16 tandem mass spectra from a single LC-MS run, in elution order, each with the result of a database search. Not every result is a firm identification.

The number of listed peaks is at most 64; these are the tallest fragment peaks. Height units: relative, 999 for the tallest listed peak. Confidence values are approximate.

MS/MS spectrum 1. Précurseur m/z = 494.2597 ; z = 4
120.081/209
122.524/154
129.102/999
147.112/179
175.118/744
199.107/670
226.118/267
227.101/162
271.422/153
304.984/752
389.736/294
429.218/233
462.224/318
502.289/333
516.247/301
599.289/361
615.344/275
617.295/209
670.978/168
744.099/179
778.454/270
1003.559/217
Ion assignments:
- y(1), 147.112
- y(6), 778.454
- y(6)^2+, 389.736
- y(8), 1003.559
- y(8)^2+, 502.289
- y(10)^2+, 615.344
- b(5), 429.218
- b(6), 516.247
- b(7), 617.295
- y(1)-18, 129.102
- b(7)-18, 599.289
Putative peptide: SR[Methyl]GGGSTQPEPQHLRPQK, outside chance
Observed mass: 1973.010 Da

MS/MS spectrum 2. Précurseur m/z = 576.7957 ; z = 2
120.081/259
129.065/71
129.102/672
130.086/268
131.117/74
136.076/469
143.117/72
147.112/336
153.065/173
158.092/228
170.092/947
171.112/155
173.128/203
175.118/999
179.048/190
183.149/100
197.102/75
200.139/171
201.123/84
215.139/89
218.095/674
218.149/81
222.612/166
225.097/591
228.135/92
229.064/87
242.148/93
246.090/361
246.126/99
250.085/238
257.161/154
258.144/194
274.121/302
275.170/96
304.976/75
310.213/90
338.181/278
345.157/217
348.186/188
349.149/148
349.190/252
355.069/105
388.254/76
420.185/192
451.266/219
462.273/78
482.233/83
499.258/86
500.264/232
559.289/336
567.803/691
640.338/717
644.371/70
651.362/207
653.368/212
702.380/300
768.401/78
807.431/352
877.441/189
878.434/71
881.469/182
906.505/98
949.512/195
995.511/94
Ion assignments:
- y(1), 147.112
- y(2), 275.170
- y(3), 388.254
- y(6), 644.371
- y(7), 807.431
- y(8), 906.505
- b(2), 246.090
- b(3), 345.157
- y(1)-18, 129.102
- y(1)-17, 130.086
- y(2)-18, 257.161
- y(2)-17, 258.144
- b(2)-17, 229.064
- a(2), 218.095
- internal YNA, 349.149
- internal YNAA, 420.185
- immonium Y, 136.076
Putative peptide: NMVYNAAIQK selected as M+1, secure
Mods: none
Monoisotopic mass: 1150.5805 Da
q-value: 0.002
Species: Mus musculus
Observed mass: 1151.577 Da (M+1 peak)

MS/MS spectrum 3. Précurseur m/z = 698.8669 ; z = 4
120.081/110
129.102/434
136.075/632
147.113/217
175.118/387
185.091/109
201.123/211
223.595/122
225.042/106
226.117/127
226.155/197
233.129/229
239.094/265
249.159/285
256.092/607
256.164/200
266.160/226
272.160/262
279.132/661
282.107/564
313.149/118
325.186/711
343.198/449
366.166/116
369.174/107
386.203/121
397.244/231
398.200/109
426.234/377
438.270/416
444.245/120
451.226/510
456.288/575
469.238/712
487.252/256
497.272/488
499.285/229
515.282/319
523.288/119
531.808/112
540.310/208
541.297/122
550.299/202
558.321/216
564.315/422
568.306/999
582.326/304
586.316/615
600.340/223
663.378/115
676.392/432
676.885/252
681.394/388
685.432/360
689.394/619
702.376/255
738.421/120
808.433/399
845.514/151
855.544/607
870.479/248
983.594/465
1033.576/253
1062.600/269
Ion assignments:
- y(1), 175.118
- y(6), 808.433
- y(8), 1033.576
- a(2), 249.159
- immonium Y, 136.075
Putative peptide: YIHKPTNPDGPPLAEQPKPLYPYR selected as M+1, uncertain or LGTALGSATSGSITKGLPSTRAADGPSYR, outside chance
Another sequence also explains some of the peaks.
Observed mass: 2791.438 Da (M+1 peak)

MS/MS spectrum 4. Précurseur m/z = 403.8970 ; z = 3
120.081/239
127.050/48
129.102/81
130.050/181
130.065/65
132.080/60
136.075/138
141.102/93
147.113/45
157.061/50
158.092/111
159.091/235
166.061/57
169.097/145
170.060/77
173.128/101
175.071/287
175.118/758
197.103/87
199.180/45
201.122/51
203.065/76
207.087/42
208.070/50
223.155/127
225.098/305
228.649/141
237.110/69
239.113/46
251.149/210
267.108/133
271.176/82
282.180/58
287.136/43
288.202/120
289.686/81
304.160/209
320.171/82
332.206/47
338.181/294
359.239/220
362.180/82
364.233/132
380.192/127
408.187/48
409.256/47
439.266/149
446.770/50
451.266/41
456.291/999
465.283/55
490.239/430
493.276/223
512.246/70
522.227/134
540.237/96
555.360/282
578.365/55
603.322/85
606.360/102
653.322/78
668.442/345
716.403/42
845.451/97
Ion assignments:
- y(1), 175.118
- y(2), 304.160
- y(3), 490.239
- y(4), 603.322
- y(5), 716.403
- y(6), 845.451
- b(3), 364.233
- b(4), 493.276
- b(5), 606.360
- y(1)-17, 158.092
- y(2)-17, 287.136
- y(3)-17^2+, 237.110
- a(2), 199.180
- a(4), 465.283
- a(5), 578.365
- internal LHE-18, 362.180
- internal LHE, 380.192
- immonium W, 159.091
Putative peptide: LLHELLWER selected as M+1, secure
Mods: none
Monoisotopic mass: 1207.6713 Da
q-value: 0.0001
Species: Mus musculus
Observed mass: 1208.669 Da (M+1 peak)

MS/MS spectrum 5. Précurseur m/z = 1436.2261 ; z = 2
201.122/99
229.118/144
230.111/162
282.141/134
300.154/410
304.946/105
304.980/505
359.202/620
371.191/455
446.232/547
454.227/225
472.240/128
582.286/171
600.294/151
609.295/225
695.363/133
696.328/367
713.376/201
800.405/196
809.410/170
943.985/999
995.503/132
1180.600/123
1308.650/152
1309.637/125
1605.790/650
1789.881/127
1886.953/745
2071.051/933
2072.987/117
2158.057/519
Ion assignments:
- y(3), 359.202
- y(4), 446.232
- y(5), 609.295
- y(6), 696.328
- y(7), 809.410
- y(9), 995.503
- y(11), 1180.600
- y(12), 1308.650
- y(15), 1605.790
- y(17), 1789.881
- y(18), 1886.953
- y(18)^2+, 943.985
- y(20), 2071.051
- y(21), 2158.057
- b(2), 229.118
- b(3), 300.154
- b(4), 371.191
- b(5), 472.240
- b(6), 600.294
- b(7), 713.376
- b(8), 800.405
- b(3)-18, 282.141
- b(5)-18, 454.227
- b(6)-18, 582.286
- b(7)-18, 695.363
- a(2), 201.122
- internal TQ, 230.111
Putative peptide: DLAATQISPSPPSPSIQGQSVLSYSPSR selected as M+1, secure
Mods: none
Monoisotopic mass: 2869.4458 Da
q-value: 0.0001
Species: Mus musculus
Observed mass: 2870.438 Da (M+1 peak)

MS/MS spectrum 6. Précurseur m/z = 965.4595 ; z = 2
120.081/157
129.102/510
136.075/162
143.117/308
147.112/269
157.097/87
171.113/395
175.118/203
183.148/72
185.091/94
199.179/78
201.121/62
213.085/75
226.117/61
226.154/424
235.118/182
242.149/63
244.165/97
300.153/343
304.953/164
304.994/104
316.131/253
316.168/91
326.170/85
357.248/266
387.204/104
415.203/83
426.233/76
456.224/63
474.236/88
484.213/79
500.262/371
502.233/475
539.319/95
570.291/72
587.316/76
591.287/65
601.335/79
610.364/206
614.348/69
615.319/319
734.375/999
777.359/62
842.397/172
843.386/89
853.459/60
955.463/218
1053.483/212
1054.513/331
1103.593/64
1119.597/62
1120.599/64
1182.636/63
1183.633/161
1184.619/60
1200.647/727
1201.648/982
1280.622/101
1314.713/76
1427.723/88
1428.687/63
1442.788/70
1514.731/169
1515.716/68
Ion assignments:
- y(1), 175.118
- y(4), 500.262
- y(6), 734.375
- y(9), 1053.483
- y(12), 1280.622
- y(14), 1514.731
- b(2), 185.091
- b(3), 316.131
- b(4), 415.203
- b(5), 502.233
- b(8), 777.359
- b(5)-18, 484.213
- a(2), 157.097
- a(4), 387.204
- a(5), 474.236
- immonium F, 120.081
Putative peptide: SPMVSFGAVGFDPHPPMR selected as M+1, secure
Mods: none
Monoisotopic mass: 1927.9073 Da
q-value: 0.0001
Species: Mus musculus
Observed mass: 1928.904 Da (M+1 peak)

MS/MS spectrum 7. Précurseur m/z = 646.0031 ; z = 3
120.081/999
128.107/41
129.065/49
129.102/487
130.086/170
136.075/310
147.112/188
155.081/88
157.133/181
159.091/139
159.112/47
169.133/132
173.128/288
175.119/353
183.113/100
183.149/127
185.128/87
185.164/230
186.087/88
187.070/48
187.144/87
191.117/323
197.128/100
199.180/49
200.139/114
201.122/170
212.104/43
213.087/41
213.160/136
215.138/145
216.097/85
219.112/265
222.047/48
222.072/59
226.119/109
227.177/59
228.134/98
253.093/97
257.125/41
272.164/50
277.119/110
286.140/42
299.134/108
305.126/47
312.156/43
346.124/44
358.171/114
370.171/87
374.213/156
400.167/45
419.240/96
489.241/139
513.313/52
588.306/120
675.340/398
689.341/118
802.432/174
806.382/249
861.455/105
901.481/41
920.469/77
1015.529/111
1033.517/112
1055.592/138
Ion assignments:
- y(1), 175.119
- y(3), 374.213
- y(4), 489.241
- y(5), 588.306
- y(6), 675.340
- y(7), 806.382
- y(9), 1033.517
- b(7), 689.341
- b(8), 802.432
- b(10), 1015.529
- b(3)-17, 286.140
Putative peptide: KSSTVGEIVNLMSVDAQR selected as M+2, secure
Mods: none
Monoisotopic mass: 1932.9939 Da
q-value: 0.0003
Species: Mus musculus
Observed mass: 1934.987 Da (M+2 peak)

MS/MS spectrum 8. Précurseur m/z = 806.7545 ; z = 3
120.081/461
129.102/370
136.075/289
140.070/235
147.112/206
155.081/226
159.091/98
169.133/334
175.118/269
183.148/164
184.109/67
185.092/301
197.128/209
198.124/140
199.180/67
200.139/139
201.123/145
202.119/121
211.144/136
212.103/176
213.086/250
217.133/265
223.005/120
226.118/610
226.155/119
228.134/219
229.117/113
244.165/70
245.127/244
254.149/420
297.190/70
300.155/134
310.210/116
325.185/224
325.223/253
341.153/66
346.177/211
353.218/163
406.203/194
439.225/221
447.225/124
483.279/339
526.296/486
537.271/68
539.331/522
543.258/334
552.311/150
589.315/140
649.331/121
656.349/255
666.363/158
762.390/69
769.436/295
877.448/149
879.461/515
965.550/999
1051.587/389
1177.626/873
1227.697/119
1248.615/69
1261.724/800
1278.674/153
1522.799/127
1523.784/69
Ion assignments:
- y(1), 175.118
- y(4), 406.203
- y(5), 543.258
- y(6), 656.349
- y(7), 769.436
- y(9), 965.550
- y(9)^2+, 483.279
- y(11), 1177.626
- y(11)^2+, 589.315
- y(12), 1278.674
- y(14), 1522.799
- b(2)-18, 212.103
- b(2)-17, 213.086
- b(5)-17, 537.271
- b(8)-18, 877.448
- a(2), 202.119
- internal PVL, 310.210
- internal PQV, 325.185
- internal PFT, 346.177
- internal PQVNI, 552.311
- immonium F, 120.081
Putative peptide: QTPQVNINPFTPDPVLLHSSGR selected as M+1, probable
Mods: none
Monoisotopic mass: 2416.2499 Da
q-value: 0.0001
Species: Mus musculus
Observed mass: 2417.242 Da (M+1 peak)

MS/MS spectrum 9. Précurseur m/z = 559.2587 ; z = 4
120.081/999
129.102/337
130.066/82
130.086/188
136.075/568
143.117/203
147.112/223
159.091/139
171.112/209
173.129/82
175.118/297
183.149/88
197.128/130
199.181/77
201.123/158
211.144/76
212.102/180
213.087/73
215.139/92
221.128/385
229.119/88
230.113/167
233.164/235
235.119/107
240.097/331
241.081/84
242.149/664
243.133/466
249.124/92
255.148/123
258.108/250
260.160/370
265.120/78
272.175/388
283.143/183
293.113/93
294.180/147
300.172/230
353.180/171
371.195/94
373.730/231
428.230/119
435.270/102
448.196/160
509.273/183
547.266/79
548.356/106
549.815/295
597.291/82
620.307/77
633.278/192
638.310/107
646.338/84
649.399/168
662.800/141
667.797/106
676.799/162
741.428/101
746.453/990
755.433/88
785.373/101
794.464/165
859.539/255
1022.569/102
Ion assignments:
- y(1), 147.112
- y(2), 294.180
- y(5), 509.273
- y(6), 638.310
- y(7), 785.373
- b(3), 448.196
- b(4), 547.266
- b(5), 646.338
- b(11)^2+, 633.278
- b(12)^2+, 676.799
- y(1)-18, 129.102
- y(1)-17, 130.086
- y(6)-18, 620.307
- b(12)-18^2+, 667.797
- a(2), 283.143
- internal IAG, 242.149
- immonium F, 120.081
- immonium Y, 136.075
Putative peptide: YFHVVIAGPQDSPFEGGTFK with a calcium ion in place of two protons (+37.947 Da) (unlocalised), probable
Species: Mus musculus
Observed mass: 2233.006 Da

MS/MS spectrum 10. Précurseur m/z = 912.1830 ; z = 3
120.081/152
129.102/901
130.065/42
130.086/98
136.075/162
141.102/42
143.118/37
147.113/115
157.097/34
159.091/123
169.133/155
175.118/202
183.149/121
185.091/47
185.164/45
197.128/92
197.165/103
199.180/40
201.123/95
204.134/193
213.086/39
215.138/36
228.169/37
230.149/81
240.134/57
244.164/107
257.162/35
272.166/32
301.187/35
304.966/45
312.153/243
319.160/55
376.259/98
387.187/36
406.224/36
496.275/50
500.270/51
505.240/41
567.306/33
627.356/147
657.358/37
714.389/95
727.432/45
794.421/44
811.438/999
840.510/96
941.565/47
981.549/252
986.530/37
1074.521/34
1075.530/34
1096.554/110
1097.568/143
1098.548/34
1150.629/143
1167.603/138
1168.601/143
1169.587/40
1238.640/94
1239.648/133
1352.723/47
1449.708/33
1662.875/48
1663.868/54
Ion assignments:
- y(1), 175.118
- y(5), 627.356
- y(6), 714.389
- y(7), 811.438
- y(7)^2+, 406.224
- y(9), 981.549
- y(10), 1096.554
- y(11), 1167.603
- y(12), 1238.640
- y(16), 1662.875
- b(2), 228.169
- b(7), 727.432
- b(8), 840.510
- b(9), 941.565
- y(7)-17, 794.421
- y(14)-17, 1449.708
- b(5)-17, 496.275
- internal PVD, 312.153
- internal LGDT, 387.187
- y(11) isotope, 1168.601
- y(12) isotope, 1239.648
- y(16) isotope, 1663.868
Putative peptide: KVLGDTLLTKPVDIAADGLPSPNQLR selected as M+3, secure
Mods: none
Monoisotopic mass: 2730.5280 Da
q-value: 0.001
Species: Mus musculus
Observed mass: 2733.527 Da (M+3 peak)

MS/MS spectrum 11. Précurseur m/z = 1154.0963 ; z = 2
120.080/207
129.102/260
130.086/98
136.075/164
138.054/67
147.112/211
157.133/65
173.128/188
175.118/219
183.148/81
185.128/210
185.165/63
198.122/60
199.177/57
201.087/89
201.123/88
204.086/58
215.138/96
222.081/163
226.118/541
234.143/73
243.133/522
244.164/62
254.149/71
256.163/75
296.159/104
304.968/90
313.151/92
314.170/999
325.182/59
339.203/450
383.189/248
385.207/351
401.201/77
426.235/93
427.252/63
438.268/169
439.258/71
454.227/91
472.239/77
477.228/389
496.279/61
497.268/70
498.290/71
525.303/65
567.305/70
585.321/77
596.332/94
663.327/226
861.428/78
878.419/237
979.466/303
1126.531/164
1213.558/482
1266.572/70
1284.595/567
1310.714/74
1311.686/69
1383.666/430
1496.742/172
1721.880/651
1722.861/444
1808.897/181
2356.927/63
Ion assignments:
- y(1), 147.112
- y(2), 234.143
- y(4), 477.228
- y(6), 663.327
- y(8), 878.419
- y(9), 979.466
- y(10), 1126.531
- y(11), 1213.558
- y(12), 1284.595
- y(13), 1383.666
- y(14), 1496.742
- y(16), 1721.880
- y(16)^2+, 861.428
- y(17), 1808.897
- b(2), 243.133
- b(3), 314.170
- b(4), 427.252
- b(5), 498.290
- b(6), 585.321
- y(1)-18, 129.102
- y(1)-17, 130.086
- y(12)-18, 1266.572
- b(3)-18, 296.159
- b(6)-18, 567.305
- a(2), 215.138
- internal AL-28, 157.133
- internal AL, 185.128
- internal PQ-28, 198.122
- internal EA, 201.087
- internal PQ, 226.118
- internal ALA, 256.163
- internal SPQ, 313.151
- internal PQI, 339.203
- internal EALA, 385.207
- internal SPQI, 426.235
- internal PQIV, 438.268
- immonium F, 120.080
Putative peptide: LEALASPQIVASFTSQSVDQSK selected as M+1, secure
Mods: none
Monoisotopic mass: 2305.1802 Da
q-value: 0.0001
Species: Mus musculus
Observed mass: 2306.178 Da (M+1 peak)

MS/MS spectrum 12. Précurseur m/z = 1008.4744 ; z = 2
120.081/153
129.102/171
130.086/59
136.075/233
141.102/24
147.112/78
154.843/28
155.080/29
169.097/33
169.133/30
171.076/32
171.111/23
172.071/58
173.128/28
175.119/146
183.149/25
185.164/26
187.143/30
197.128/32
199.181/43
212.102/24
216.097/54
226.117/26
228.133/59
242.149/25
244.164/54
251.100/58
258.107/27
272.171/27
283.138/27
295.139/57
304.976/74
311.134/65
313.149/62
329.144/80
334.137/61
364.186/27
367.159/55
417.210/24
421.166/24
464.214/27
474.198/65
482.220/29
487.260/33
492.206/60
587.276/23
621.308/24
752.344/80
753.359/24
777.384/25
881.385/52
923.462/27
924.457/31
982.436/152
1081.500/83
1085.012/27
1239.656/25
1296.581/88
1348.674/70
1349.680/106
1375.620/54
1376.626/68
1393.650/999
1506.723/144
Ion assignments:
- y(1), 175.119
- y(5), 621.308
- y(6), 752.344
- y(7), 881.385
- y(8), 982.436
- y(9), 1081.500
- y(11), 1296.581
- y(12), 1393.650
- y(13), 1506.723
- y(12)-18, 1375.620
- y(12)-17, 1376.626
- b(4)-18, 329.144
- b(5)-18, 492.206
- internal SQ, 216.097
- internal QV, 228.133
- internal SY, 251.100
- internal PSQ-18, 295.139
- internal PSQ, 313.149
- internal SYL, 364.186
- immonium F, 120.081
- immonium Y, 136.075
Putative peptide: ASTSYLPSQVTEMFNQGR, secure
Mods: none
Monoisotopic mass: 2014.9418 Da
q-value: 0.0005
Species: Mus musculus
Observed mass: 2014.934 Da

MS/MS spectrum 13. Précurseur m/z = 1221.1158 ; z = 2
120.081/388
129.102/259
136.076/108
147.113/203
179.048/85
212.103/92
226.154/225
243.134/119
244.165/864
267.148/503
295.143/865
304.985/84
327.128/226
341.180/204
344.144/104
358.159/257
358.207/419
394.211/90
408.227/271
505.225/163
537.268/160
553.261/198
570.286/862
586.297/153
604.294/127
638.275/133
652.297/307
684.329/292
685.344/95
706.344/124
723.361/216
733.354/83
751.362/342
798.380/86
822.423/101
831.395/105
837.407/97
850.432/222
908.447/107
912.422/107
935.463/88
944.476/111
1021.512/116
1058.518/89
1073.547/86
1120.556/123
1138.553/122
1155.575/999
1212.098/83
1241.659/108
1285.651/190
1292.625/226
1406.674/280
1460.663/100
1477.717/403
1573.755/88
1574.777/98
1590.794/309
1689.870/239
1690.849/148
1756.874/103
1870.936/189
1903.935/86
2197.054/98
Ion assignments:
- y(1), 147.113
- y(2), 244.165
- y(3), 358.207
- y(5), 570.286
- y(6), 684.329
- y(7), 831.395
- y(8), 944.476
- y(9), 1058.518
- y(10), 1155.575
- y(11), 1292.625
- y(12), 1406.674
- y(13), 1477.717
- y(14), 1590.794
- y(15), 1689.870
- y(19)^2+, 1073.547
- b(2), 295.143
- b(3), 408.227
- b(4), 537.268
- b(5), 652.297
- b(6), 751.362
- b(7), 850.432
- b(11), 1285.651
- b(16), 1870.936
- b(19), 2197.054
- y(1)-18, 129.102
- y(2)-18, 226.154
- y(3)-17, 341.180
- y(5)-17, 553.261
- y(10)-17, 1138.553
- y(14)-17, 1573.755
- b(6)-18, 733.354
- a(2), 267.148
- precursor-17^2+, 1212.098
- internal PN, 212.103
- internal IE, 243.134
- internal NPD, 327.128
- internal EDV, 344.144
- internal IED, 358.159
- internal FIED, 505.225
- internal PNLFN, 586.297
- immonium F, 120.081
Putative peptide: FFIEDVVLANHPNLFNPDNPK selected as M+1, secure
Mods: none
Monoisotopic mass: 2439.2223 Da
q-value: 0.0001
Species: Mus musculus
Observed mass: 2440.217 Da (M+1 peak)

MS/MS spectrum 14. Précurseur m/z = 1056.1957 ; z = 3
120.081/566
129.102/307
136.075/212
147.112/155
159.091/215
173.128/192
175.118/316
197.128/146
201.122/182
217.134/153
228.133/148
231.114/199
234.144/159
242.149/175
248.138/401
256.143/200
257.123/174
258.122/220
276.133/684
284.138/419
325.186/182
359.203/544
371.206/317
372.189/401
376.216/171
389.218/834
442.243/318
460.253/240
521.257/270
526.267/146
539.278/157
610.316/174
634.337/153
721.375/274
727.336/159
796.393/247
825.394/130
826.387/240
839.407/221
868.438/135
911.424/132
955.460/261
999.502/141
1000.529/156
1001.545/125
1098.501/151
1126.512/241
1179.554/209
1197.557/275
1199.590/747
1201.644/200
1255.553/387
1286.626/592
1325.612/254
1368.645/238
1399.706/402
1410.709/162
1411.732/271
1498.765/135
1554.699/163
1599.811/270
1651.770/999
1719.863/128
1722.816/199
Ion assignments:
- y(1), 147.112
- y(5), 521.257
- y(6), 634.337
- y(7), 721.375
- y(8), 868.438
- y(9), 955.460
- y(11), 1199.590
- y(12), 1286.626
- y(13), 1399.706
- y(14), 1498.765
- y(15), 1599.811
- b(8), 839.407
- b(11), 1098.501
- b(12), 1197.557
- b(13), 1325.612
- b(14)^2+, 727.336
- y(1)-18, 129.102
- b(12)-18, 1179.554
- b(16)-18^2+, 825.394
- internal GSVQ, 372.189
- immonium F, 120.081
Putative peptide: EIHGMTGLN[Deamidated]GSVQQITVISPFSFSIGDTTK selected as M+1, probable
Mods: deamidation on N9
Monoisotopic mass: 3164.5700 Da
Species: Mus musculus
Observed mass: 3165.565 Da (M+1 peak)

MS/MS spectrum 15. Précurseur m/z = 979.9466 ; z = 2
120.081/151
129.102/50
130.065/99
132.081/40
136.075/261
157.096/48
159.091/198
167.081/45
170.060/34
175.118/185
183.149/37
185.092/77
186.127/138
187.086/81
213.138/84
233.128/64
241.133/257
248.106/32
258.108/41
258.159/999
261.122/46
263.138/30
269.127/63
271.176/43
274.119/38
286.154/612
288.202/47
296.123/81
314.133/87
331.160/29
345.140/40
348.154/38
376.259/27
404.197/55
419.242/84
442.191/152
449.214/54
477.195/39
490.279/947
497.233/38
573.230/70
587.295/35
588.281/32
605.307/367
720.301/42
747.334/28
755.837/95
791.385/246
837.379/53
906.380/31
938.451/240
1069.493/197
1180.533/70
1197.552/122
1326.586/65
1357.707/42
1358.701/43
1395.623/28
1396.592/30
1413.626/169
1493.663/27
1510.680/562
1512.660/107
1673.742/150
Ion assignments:
- y(1), 175.118
- y(2), 288.202
- y(3), 419.242
- y(4), 490.279
- y(5), 605.307
- y(6), 791.385
- y(7), 938.451
- y(8), 1069.493
- y(9), 1197.552
- y(10), 1326.586
- y(11), 1413.626
- y(12), 1510.680
- y(12)^2+, 755.837
- y(13), 1673.742
- y(13)^2+, 837.379
- b(2), 286.154
- b(3), 449.214
- y(2)-17, 271.176
- y(5)-17, 588.281
- y(9)-17, 1180.533
- y(11)-18, 1395.623
- y(11)-17, 1396.592
- y(12)-17, 1493.663
- y(12)-17^2+, 747.334
- a(2), 258.159
- internal PS-28, 157.096
- internal PS-18, 167.081
- internal PS, 185.092
- internal YP-28, 233.128
- internal EQ, 258.108
- internal YP, 261.122
- internal VY, 263.138
- internal PSE-18, 296.123
- internal PSE, 314.133
- internal SEQ, 345.140
- internal YPS, 348.154
- internal PSEQ, 442.191
- internal YPSE, 477.195
- internal PSEQM, 573.230
- internal PSEQMF, 720.301
- immonium F, 120.081
- immonium Y, 136.075
- immonium W, 159.091
Putative peptide: WVYPSEQMFWN[Deamidated]AMLR, secure
Mods: deamidation on N11
Monoisotopic mass: 1957.8855 Da
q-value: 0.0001
Species: Mus musculus
Observed mass: 1957.879 Da

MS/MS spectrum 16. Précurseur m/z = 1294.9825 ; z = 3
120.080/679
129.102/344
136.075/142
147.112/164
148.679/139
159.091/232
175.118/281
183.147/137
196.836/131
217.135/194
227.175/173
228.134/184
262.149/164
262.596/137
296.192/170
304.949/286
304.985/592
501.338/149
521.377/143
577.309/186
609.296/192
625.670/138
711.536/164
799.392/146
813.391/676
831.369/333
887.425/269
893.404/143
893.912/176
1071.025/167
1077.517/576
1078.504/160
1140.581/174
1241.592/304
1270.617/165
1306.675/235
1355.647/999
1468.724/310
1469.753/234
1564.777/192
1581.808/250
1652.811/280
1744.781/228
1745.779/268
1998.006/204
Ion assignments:
- y(1), 175.118
- y(8), 813.391
- y(11), 1140.581
- y(12), 1241.592
- y(14), 1468.724
- y(15), 1581.808
- b(8), 831.369
- b(13), 1355.647
- b(16)^2+, 893.404
- y(15)-17, 1564.777
- b(20)-17^2+, 1071.025
- immonium F, 120.080
- immonium W, 159.091
- b(16)^2+ isotope, 893.912
Putative peptide: EAHGLHGEPGLEQPFWVSSVAALLNTDLVATGSHNAR selected as M+2, uncertain or LLSEEFQAGLEAQRSSIHSFLGIQQNVWESHVSR, outside chance
Another sequence also explains some of the peaks.
Observed mass: 3881.926 Da (M+2 peak)

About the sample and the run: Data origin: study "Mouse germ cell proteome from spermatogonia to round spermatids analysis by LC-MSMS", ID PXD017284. This sample is of Mus musculus origin. The sample: material: male germ cells; fraction: fraction 4. The digest was prepared with trypsin. The instrument in this experiment was Q Exactive HF; ions were fragmented by HCD.